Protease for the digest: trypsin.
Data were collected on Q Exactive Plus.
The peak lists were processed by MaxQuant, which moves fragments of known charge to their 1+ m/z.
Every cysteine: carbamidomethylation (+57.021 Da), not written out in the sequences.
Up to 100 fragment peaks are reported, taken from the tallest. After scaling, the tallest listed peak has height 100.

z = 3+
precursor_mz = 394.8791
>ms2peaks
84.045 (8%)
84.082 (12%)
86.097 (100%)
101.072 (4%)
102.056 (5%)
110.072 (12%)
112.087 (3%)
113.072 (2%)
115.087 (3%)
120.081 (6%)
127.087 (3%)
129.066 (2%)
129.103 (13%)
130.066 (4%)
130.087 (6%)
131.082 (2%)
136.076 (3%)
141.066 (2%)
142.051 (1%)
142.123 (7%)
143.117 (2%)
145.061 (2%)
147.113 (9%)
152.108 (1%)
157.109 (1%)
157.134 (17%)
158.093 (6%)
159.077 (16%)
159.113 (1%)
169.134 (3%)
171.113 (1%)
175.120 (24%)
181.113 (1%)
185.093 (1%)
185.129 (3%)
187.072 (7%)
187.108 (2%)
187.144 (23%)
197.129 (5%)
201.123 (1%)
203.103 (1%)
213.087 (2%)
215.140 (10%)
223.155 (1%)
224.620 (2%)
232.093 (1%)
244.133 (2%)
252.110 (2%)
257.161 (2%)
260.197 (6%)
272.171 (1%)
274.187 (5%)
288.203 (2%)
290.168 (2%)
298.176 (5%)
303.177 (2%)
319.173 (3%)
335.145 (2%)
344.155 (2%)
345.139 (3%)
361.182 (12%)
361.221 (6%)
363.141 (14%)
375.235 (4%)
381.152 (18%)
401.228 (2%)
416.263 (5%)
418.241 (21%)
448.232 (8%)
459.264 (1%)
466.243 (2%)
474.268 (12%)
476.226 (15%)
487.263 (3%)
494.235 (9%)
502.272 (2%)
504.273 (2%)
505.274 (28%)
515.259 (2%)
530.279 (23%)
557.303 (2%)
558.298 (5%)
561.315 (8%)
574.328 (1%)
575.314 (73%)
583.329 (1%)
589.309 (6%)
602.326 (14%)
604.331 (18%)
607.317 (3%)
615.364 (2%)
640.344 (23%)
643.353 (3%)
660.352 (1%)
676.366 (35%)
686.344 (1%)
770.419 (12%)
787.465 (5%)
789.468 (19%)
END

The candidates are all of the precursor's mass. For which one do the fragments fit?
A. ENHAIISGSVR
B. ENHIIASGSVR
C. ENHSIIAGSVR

B: ENHIIASGSVR.

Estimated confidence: 0.99
Peak identities: {"immonium E-H2O": 84.05, "immonium L/I": 86.10, "a(1)": 102.06, "immonium H": 110.07, "immonium R-NH3": 112.09, "y(1)-H2O": 157.11, "y(1)-NH3": 158.09, "y(1)": 175.12, "y(3)^2": 181.11, "int(SGS)": 232.09, "y(5)-H2O^2": 244.13, "y(2)-NH3": 257.16, "y(2)": 274.19, "y(3)": 361.22, "b(3)-H2O": 363.14, "b(3)": 381.15, "y(4)": 418.24, "a(4)": 466.24, "b(4)-H2O": 476.23, "y(5)-H2O": 487.26, "b(4)": 494.24, "y(5)": 505.27, "y(6)-H2O": 558.30, "b(5)-H2O": 589.31, "b(5)": 607.32, "b(6)-H2O": 660.35}